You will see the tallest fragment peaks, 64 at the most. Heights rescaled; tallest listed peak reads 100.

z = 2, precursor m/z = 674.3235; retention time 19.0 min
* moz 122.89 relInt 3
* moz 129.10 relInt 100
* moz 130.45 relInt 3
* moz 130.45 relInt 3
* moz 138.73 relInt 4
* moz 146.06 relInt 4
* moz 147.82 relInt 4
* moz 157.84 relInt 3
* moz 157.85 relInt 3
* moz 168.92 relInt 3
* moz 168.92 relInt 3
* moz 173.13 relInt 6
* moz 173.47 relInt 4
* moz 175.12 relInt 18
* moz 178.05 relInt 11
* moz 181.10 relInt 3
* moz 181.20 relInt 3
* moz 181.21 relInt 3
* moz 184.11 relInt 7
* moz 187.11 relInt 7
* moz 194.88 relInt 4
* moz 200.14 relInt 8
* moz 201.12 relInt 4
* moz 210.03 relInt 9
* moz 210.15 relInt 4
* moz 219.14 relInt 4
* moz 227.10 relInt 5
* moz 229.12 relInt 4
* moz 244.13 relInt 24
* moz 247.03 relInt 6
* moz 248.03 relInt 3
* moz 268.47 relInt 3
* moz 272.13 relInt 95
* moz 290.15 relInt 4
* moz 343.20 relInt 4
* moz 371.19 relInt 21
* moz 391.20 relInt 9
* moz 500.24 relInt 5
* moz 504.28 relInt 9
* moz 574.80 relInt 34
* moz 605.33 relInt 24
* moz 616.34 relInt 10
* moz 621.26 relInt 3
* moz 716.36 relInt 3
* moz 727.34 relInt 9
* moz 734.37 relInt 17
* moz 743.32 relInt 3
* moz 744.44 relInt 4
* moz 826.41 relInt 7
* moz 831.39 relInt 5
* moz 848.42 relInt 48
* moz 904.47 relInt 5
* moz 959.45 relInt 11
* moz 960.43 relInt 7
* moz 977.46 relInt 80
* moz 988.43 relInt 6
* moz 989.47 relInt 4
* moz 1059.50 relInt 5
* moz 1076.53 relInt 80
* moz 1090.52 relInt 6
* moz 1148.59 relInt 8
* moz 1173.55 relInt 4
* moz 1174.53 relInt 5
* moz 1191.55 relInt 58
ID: (+57.02)-VDVENETLTDR, strong, 85% / another sequence or form, very weak, 15%
Mods: carbamidomethylation on the N-terminus | Elemental formula: C54H90N16O24 | Precursor mass error: +0.8 ppm | Matched intensity: 74% | Cleavages seen: 10 of 10 | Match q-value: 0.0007 | From protein: DNA-directed RNA polymerase subunit alpha (rpoA, Q1Q168) | Protein positions: 14-24 | Measured neutral mass: 1346.632 Da
Matched peaks:
m/z 129.10: a1
m/z 272.13: b2
m/z 1076.53: y9
m/z 977.46: y8
m/z 1191.55: y10
m/z 848.42: y7
m/z 605.33: y5
m/z 244.13: a2
m/z 371.19: b3
m/z 175.12: y1
m/z 734.37: y6
m/z 959.45: y8-H2O
m/z 504.28: y4
m/z 391.20: y3
m/z 960.43: y8-NH3
m/z 1174.53: y10-NH3
m/z 500.24: b4
m/z 831.39: y7-NH3
m/z 1059.50: y9-NH3
m/z 343.20: a3
m/z 201.12: internal-VE-CO
m/z 229.12: internal-VE
m/z 290.15: y2
m/z 743.32: b6
m/z 716.36: y6-H2O

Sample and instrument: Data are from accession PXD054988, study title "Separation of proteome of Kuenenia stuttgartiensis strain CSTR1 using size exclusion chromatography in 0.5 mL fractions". Sampled organism(s): Candidatus Kuenenia stuttgartensis. Experimental condition: run type: fraction series; strain: CSTR1; material: cell extract; extract: size exclusion fraction F4 (0.5 mL); fraction: F4. The peptides result from digestion with trypsin. Fragmentation: HCD; instrument: Orbitrap Fusion.